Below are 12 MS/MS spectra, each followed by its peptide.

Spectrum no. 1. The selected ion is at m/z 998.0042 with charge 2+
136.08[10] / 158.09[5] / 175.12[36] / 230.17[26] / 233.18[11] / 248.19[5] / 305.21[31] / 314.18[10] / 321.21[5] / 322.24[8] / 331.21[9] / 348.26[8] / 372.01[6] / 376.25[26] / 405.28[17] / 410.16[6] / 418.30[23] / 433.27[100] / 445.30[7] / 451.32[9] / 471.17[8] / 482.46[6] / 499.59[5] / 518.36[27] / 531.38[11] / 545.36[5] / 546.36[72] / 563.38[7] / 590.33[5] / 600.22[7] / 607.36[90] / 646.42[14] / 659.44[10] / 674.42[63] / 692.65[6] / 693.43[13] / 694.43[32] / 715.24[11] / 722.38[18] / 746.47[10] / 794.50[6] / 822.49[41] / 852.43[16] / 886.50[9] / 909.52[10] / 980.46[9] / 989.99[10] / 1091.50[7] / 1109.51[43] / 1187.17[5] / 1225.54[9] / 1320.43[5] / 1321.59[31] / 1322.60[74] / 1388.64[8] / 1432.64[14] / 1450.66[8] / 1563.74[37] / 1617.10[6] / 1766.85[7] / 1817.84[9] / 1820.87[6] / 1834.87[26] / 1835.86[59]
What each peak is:
| m/z | ion |
|---|---|
| 136.08 | imm. Y |
| 158.09 | y1-NH3 |
| 175.12 | y1 |
| 305.21 | intact tag |
| 314.18 | y3-NH3 |
| 331.21 | y3 |
| 405.28 | a1 |
| 433.27 | b1 |
| 471.17 | internal PDEE |
| 518.36 | a2 |
| 546.36 | b2 |
| 590.33 | y5-NH3 |
| 600.22 | internal PDEEE |
| 607.36 | y5 |
| 646.42 | a3 |
| 674.42 | b3 |
| 715.24 | internal PDEEED |
| 722.38 | y6 |
| 886.50 | b5 |
| 980.46 | y8 |
| 1091.50 | y9-H2O |
| 1109.51 | y9 |
| 1321.59 | y11 |
| 1388.64 | b9 |
Putative peptide: [+304.2071]-QLQPDEEEDYLGVR
Probability: 99%

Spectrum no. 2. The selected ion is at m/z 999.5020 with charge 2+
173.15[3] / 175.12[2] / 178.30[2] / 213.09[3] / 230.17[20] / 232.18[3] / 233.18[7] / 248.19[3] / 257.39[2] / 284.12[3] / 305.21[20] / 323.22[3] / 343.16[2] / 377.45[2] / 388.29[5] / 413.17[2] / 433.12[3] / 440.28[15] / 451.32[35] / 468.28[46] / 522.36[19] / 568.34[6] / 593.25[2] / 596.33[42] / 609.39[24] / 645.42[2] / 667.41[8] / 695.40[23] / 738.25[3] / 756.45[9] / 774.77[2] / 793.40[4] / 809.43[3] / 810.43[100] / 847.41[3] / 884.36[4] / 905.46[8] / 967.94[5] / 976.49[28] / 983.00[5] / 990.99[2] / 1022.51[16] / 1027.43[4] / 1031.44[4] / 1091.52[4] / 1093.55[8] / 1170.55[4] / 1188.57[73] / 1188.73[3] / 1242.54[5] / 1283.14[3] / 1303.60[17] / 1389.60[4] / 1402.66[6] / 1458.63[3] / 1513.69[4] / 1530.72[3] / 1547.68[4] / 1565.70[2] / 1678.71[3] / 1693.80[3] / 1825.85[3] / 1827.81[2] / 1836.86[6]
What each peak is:
| m/z | ion |
|---|---|
| 213.09 | internal DP |
| 284.12 | internal PDA |
| 305.21 | intact tag |
| 343.16 | internal QVD |
| 433.12 | internal PDAC[+45.9877] |
| 440.28 | a1 |
| 451.32 | y1 |
| 468.28 | b1 |
| 522.36 | y2 |
| 568.34 | a2 |
| 596.33 | b2 |
| 609.39 | y3 |
| 667.41 | a3 |
| 695.40 | b3 |
| 756.45 | y4 |
| 793.40 | b4-NH3 |
| 810.43 | b4 |
| 905.46 | y5 |
| 976.49 | y6 |
| 990.99 | precursor-NH3(2+) |
| 1022.51 | b6 |
| 1091.52 | y7 |
| 1093.55 | b7 |
| 1170.55 | y8-H2O |
| 1188.57 | y8 |
| 1242.54 | b8 |
| 1303.60 | y9 |
| 1389.60 | b9 |
| 1402.66 | y10 |
| 1458.63 | b10-H2O |
| 1513.69 | y11-NH3 |
| 1530.72 | y11 |
| 1547.68 | b11 |
Putative peptide: [+304.2071]-YQVDPDAC[+45.9877]FSAK[+304.2071]
Probability: 90%

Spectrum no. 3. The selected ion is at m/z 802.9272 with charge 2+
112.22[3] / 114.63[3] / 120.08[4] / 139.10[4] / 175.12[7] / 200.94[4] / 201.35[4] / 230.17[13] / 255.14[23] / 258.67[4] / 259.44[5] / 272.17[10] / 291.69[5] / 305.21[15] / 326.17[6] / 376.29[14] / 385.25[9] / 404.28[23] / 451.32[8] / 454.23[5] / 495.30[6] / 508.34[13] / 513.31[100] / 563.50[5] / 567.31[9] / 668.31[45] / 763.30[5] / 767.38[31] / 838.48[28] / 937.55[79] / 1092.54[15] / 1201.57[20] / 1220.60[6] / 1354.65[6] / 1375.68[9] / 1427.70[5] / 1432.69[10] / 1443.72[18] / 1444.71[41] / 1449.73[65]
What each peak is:
| m/z | ion |
|---|---|
| 175.12 | y1 |
| 255.14 | y2-NH3 |
| 272.17 | y2 |
| 305.21 | intact tag |
| 326.17 | internal PLD |
| 376.29 | a1 |
| 385.25 | y3 |
| 404.28 | b1 |
| 454.23 | internal PLDQ |
| 495.30 | y4-H2O |
| 513.31 | y4 |
| 567.31 | internal PLDQL |
| 668.31 | b3 |
| 767.38 | b4 |
| 838.48 | y7 |
| 937.55 | y8 |
| 1092.54 | b7 |
| 1201.57 | y10 |
| 1220.60 | b8 |
Putative peptide: [+304.2071]-VC[+45.9877]DVPLDQLPR
Probability: 90%

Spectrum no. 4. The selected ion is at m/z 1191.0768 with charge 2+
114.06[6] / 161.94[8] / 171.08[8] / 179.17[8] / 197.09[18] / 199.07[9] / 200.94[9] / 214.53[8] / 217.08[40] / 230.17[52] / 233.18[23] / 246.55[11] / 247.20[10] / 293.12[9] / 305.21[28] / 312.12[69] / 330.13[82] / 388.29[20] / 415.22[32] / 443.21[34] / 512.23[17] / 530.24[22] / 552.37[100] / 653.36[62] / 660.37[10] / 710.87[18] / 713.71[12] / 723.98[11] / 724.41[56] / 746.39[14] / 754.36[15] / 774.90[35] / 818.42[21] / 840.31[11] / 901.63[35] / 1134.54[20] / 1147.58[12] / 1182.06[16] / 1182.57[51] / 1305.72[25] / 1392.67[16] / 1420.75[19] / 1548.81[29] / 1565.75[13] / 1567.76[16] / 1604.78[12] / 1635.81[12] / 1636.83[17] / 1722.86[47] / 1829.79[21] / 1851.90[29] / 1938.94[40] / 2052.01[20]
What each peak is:
| m/z | ion |
|---|---|
| 114.06 | b1 |
| 197.09 | b2-H2O |
| 199.07 | internal TD-H2O |
| 217.08 | internal TD |
| 305.21 | intact tag |
| 312.12 | b3-H2O |
| 330.13 | b3 |
| 415.22 | a4 |
| 443.21 | b4 |
| 512.23 | b5-H2O |
| 530.24 | b5 |
| 552.37 | y2 |
| 724.41 | y4 |
| 746.39 | y8(2+) |
| 754.36 | internal DC[+45.9877]K[+304.2071]G |
| 774.90 | y9(2+) |
| 818.42 | y10(2+) |
| 1134.54 | y16(2+) |
| 1182.06 | precursor-H2O(2+) |
| 1182.57 | precursor-NH3(2+) |
| 1305.72 | y6 |
| 1420.75 | y7 |
| 1548.81 | y9 |
| 1635.81 | y10 |
| 1722.86 | y11 |
| 1829.79 | b15 |
| 1851.90 | y12 |
| 1938.94 | y13 |
| 2052.01 | y14 |
Putative peptide: [+42.0106]-ATDISESSGADC[+45.9877]K[+304.2071]GDTK[+304.2071]
Probability: 90%

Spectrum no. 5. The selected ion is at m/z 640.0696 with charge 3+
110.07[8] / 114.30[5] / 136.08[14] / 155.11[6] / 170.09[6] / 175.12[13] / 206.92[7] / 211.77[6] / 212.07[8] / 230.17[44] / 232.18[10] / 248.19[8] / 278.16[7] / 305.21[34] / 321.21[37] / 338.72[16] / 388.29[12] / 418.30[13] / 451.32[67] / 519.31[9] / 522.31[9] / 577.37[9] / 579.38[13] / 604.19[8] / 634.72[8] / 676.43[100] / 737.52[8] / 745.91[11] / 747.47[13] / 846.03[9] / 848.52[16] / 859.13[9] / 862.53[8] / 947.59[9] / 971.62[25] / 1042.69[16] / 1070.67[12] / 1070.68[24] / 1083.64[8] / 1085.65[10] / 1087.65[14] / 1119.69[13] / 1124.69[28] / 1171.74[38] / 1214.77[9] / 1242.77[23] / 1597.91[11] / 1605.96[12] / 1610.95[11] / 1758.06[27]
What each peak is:
| m/z | ion |
|---|---|
| 305.21 | intact tag |
| 338.72 | y3(2+) |
| 451.32 | y1 |
| 577.37 | b5-H2O(2+) |
| 579.38 | y2 |
| 676.43 | y3 |
| 737.52 | b1 |
| 747.47 | y4 |
| 848.52 | y5 |
| 947.59 | y6 |
| 971.62 | b3 |
| 1042.69 | a4 |
| 1070.68 | b4 |
| 1171.74 | b5 |
| 1214.77 | a6 |
| 1242.77 | b6 |
Putative peptide: [+304.2071]-K[+304.2071]SFVTAPQK[+304.2071]
Probability: 99%

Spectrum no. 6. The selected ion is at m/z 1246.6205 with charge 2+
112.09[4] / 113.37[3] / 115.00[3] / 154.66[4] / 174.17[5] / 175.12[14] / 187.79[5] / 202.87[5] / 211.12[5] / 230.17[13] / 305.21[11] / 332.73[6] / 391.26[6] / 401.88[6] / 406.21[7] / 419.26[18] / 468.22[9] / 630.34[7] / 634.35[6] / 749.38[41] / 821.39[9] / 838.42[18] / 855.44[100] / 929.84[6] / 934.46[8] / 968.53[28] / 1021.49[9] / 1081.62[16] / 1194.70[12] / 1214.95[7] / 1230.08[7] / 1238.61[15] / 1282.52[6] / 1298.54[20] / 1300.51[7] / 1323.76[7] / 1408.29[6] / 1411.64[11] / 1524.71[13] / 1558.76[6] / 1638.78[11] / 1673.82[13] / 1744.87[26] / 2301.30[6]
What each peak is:
| m/z | ion |
|---|---|
| 112.09 | imm. R-NH3 |
| 175.12 | y1 |
| 305.21 | intact tag |
| 391.26 | a1 |
| 419.26 | b1 |
| 468.22 | internal PQNQ |
| 630.34 | y5 |
| 634.35 | b3 |
| 749.38 | b4 |
| 838.42 | y7-NH3 |
| 855.44 | y7 |
| 934.46 | b6 |
| 968.53 | y8 |
| 1021.49 | b7 |
| 1081.62 | y9 |
| 1194.70 | y10 |
| 1298.54 | b9 |
| 1524.71 | b11 |
Putative peptide: [+304.2071]-NTNDANSC[+45.9877]QIIIPQNQVNR
Probability: 90%

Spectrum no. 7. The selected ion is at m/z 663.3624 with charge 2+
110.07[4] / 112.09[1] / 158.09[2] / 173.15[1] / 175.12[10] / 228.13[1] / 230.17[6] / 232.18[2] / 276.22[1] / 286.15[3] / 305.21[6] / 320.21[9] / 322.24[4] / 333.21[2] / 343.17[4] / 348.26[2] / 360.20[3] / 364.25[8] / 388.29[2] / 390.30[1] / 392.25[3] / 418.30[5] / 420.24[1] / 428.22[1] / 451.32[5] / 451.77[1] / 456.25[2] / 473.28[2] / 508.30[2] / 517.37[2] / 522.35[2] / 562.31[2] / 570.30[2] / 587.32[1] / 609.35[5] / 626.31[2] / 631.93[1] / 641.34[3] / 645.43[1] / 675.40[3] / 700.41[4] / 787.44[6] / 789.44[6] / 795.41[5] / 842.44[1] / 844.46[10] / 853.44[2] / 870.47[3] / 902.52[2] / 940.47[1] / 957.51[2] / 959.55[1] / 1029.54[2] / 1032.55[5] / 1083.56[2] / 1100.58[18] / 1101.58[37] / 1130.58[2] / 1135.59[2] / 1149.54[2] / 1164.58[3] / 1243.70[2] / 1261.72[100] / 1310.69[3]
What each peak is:
| m/z | ion |
|---|---|
| 112.09 | imm. R-NH3 |
| 158.09 | y1-NH3 |
| 175.12 | y1 |
| 286.15 | y3-NH3 |
| 305.21 | intact tag |
| 343.17 | y4-NH3 |
| 360.20 | y4 |
| 364.25 | a1 |
| 392.25 | b1 |
| 456.25 | y5-NH3 |
| 473.28 | y5 |
| 562.31 | b3-CH4SO |
| 570.30 | y6-NH3 |
| 587.32 | y6 |
| 626.31 | b3 |
| 675.40 | b4-CH4SO |
| 700.41 | y7 |
| 787.44 | y8 |
| 789.44 | b5-CH4SO |
| 853.44 | b5 |
| 870.47 | y9-CH4SO |
| 902.52 | b6-CH4SO |
| 959.55 | b7-CH4SO |
Putative peptide: [+304.2071]-SM[+15.9949]SLNIGGAR
Probability: 99%

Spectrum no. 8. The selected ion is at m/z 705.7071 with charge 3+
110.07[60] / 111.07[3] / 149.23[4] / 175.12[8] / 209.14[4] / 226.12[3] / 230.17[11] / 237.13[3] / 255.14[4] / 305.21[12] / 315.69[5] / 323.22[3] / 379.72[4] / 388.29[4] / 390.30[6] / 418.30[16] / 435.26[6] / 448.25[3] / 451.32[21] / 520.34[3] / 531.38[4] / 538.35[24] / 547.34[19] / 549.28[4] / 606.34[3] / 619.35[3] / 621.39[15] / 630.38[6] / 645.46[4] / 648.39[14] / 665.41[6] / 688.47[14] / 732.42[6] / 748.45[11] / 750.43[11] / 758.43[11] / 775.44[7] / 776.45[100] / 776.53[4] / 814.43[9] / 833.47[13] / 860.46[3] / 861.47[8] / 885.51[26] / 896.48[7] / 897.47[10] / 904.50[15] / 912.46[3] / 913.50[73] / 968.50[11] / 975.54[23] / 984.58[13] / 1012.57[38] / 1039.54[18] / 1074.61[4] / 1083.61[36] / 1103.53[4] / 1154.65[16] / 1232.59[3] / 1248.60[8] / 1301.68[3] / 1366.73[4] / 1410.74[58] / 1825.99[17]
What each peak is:
| m/z | ion |
|---|---|
| 110.07 | imm. H |
| 209.14 | internal HV-CO |
| 237.13 | internal HV |
| 305.21 | intact tag |
| 390.30 | a1 |
| 418.30 | b1 |
| 448.25 | b5-H2O(2+) |
| 451.32 | y1 |
| 520.34 | y2-H2O |
| 538.35 | y2 |
| 547.34 | b2 |
| 621.39 | y3-CH4SO |
| 630.38 | b3-H2O |
| 648.39 | b3 |
| 748.45 | a4 |
| 750.43 | y4-CH4SO |
| 758.43 | b4-H2O |
| 776.45 | b4 |
| 814.43 | y4 |
| 885.51 | a5 |
| 896.48 | b5-NH3 |
| 897.47 | y5-CH4SO |
| 913.50 | b5 |
| 968.50 | y6-CH4SO |
| 984.58 | a6 |
| 1012.57 | b6 |
| 1039.54 | y7-CH4SO |
| 1083.61 | b7 |
| 1103.53 | y7 |
| 1154.65 | b8 |
| 1301.68 | b9 |
| 1366.73 | b10-CH4SO |
Putative peptide: [+304.2071]-IETQHVAAM[+15.9949]EM[+15.9949]SK[+304.2071]
Probability: 99%

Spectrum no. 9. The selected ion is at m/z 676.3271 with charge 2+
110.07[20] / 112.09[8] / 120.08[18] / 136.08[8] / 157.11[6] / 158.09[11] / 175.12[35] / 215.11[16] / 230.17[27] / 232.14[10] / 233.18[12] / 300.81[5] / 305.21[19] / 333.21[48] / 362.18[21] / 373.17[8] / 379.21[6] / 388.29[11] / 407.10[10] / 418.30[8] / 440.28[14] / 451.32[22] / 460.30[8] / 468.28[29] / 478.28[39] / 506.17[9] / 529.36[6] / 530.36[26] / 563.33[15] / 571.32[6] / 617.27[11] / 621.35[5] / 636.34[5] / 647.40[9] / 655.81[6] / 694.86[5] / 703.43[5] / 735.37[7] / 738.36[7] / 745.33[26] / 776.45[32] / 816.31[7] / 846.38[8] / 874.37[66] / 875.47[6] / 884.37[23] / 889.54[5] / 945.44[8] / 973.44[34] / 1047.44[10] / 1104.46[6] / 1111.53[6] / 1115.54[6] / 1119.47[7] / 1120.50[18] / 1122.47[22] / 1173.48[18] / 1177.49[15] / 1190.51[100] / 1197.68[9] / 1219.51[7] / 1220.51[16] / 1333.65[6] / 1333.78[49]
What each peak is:
| m/z | ion |
|---|---|
| 112.09 | imm. R-NH3 |
| 120.08 | imm. F |
| 136.08 | imm. Y |
| 157.11 | y1-H2O |
| 158.09 | y1-NH3 |
| 175.12 | y1 |
| 215.11 | y2-NH3 |
| 232.14 | y2 |
| 305.21 | intact tag |
| 362.18 | y3-NH3 |
| 379.21 | y3 |
| 407.10 | internal C[+45.9877]QE |
| 440.28 | a1 |
| 468.28 | b1 |
| 478.28 | y4 |
| 506.17 | internal C[+45.9877]QEV |
| 617.27 | b2 |
| 735.37 | y6 |
| 745.33 | b3 |
| 846.38 | a4 |
| 874.37 | b4 |
| 884.37 | y7 |
| 945.44 | a5 |
| 973.44 | b5 |
Putative peptide: [+304.2071]-YC[+45.9877]QEVFGR
Probability: 90%

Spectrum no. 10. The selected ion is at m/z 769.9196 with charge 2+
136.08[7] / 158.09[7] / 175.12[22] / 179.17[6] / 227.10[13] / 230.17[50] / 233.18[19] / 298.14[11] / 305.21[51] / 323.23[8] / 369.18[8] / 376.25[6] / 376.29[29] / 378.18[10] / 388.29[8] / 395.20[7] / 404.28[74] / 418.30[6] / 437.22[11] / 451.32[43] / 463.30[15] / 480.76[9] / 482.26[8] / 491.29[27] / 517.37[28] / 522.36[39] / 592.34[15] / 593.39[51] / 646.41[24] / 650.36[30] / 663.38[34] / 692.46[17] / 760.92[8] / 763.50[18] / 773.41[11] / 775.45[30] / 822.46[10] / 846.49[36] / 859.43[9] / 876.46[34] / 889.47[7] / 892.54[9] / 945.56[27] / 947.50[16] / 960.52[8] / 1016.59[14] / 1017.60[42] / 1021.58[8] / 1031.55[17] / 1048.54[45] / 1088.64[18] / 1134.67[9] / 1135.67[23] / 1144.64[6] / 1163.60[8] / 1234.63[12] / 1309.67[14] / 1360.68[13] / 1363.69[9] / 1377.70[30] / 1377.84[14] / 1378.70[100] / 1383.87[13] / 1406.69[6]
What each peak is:
| m/z | ion |
|---|---|
| 136.08 | imm. Y |
| 158.09 | y1-NH3 |
| 175.12 | y1 |
| 298.14 | internal APE |
| 305.21 | intact tag |
| 369.18 | internal APEA |
| 378.18 | y3-NH3 |
| 395.20 | y3 |
| 463.30 | a1 |
| 482.26 | internal PEAAL |
| 491.29 | b1 |
| 592.34 | b2 |
| 650.36 | y6 |
| 663.38 | b3 |
| 760.92 | precursor-H2O(2+) |
| 859.43 | y8-NH3 |
| 876.46 | y8 |
| 889.47 | b5 |
| 947.50 | y9 |
| 960.52 | b6 |
| 1031.55 | b7 |
| 1048.54 | y10 |
| 1144.64 | b8 |
Putative peptide: [+304.2071]-WTAPEAALYGR
Probability: 99%

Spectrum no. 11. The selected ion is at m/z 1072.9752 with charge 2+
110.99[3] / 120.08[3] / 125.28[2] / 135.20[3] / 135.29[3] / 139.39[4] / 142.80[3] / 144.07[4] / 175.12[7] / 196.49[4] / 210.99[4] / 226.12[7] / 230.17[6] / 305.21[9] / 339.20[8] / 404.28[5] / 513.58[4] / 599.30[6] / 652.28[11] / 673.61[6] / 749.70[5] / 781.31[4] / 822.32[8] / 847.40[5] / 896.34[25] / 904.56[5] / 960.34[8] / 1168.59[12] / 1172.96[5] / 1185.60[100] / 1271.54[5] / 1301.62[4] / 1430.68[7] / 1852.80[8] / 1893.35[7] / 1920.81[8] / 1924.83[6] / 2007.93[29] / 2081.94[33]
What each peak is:
| m/z | ion |
|---|---|
| 120.08 | imm. F |
| 175.12 | y1 |
| 305.21 | intact tag |
| 339.20 | internal PQL |
| 599.30 | y4 |
| 652.28 | b3-CH4SO |
| 781.31 | b4-CH4SO |
| 847.40 | y6 |
| 896.34 | b5-CH4SO |
| 960.34 | b5 |
| 1168.59 | y9-NH3 |
| 1185.60 | y9 |
Putative peptide: [+304.2071]-M[+15.9949]C[+45.9877]DEDPQLFTYNFR
Probability: 90%

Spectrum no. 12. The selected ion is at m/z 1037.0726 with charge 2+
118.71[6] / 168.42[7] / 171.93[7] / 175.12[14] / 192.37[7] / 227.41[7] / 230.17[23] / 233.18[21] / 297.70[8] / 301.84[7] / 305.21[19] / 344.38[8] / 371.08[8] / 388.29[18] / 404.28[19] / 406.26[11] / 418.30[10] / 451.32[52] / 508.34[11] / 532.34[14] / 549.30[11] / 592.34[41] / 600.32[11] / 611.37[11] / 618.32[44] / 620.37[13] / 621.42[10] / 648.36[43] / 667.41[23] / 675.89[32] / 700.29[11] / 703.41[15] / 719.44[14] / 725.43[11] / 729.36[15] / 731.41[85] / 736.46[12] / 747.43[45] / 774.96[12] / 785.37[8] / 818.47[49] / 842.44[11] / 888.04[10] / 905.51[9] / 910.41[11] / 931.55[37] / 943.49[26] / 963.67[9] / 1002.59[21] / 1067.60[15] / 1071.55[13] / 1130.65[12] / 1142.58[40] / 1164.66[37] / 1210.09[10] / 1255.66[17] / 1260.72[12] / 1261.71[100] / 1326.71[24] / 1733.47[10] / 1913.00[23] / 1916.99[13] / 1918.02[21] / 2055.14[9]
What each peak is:
| m/z | ion |
|---|---|
| 305.21 | intact tag |
| 406.26 | b1 |
| 451.32 | y1 |
| 600.32 | y2 |
| 620.37 | a3 |
| 648.36 | b3 |
| 719.44 | a4 |
| 729.36 | y3 |
| 747.43 | b4 |
| 818.47 | b5 |
| 842.44 | y4 |
| 931.55 | b6 |
| 943.49 | y5 |
| 1002.59 | b7 |
| 1071.55 | y6 |
| 1130.65 | b8 |
| 1142.58 | y7 |
| 1255.66 | y8 |
| 1326.71 | y9 |
Putative peptide: [+304.2071]-TNQVAIAQTLEC[+45.9877]K[+304.2071]
Probability: 90%

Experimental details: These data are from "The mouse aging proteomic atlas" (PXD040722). Organism of origin: Mus musculus. The protease here was trypsin. Data acquired on Orbitrap Fusion Lumos.